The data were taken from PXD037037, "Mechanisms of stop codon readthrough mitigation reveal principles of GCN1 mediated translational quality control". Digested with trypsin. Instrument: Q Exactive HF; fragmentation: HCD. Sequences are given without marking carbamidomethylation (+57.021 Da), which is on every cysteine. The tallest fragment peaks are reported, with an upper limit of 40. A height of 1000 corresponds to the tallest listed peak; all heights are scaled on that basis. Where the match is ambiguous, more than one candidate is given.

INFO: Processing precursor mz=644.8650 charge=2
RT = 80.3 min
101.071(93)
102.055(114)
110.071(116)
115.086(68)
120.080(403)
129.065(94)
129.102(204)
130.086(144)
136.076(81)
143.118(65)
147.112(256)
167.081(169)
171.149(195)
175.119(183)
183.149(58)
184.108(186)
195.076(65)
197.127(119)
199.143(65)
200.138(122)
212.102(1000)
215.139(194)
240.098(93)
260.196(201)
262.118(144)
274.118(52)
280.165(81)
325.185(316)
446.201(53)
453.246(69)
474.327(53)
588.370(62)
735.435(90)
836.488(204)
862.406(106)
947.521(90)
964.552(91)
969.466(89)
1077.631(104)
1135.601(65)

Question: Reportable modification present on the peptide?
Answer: Negative.

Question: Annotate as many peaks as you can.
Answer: 147.112 (y1); 260.196 (y2); 474.327 (y4); 588.370 (y5); 735.435 (y6); 836.488 (y7); 964.552 (y8); 1077.631 (y9); 212.102 (b2); 325.185 (b3); 453.246 (b4); 129.102 (y1-H2O); 130.086 (y1-NH3); 947.521 (y8-NH3); 195.076 (b2-NH3); 184.108 (a2); 197.127 (internal-TI-H2O); 215.139 (internal-TI); 262.118 (internal-FN); 101.071 (immonium Q); 120.080 (immonium F)

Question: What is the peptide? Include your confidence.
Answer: PNLQTFNTILK
Posterior probability: 99%

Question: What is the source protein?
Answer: Small ribosomal subunit protein mS39 (PTCD3, Q96EY7, Homo sapiens), residues 330 to 340.

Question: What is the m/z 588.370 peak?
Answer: The peak at m/z 588.370 is the ion y5, which here means the last 5 residues (NTILK), charge 1+.

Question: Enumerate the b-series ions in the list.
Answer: b2, b3 and b4.

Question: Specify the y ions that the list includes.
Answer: y1, y2, y4, y5, y6, y7, y8 and y9.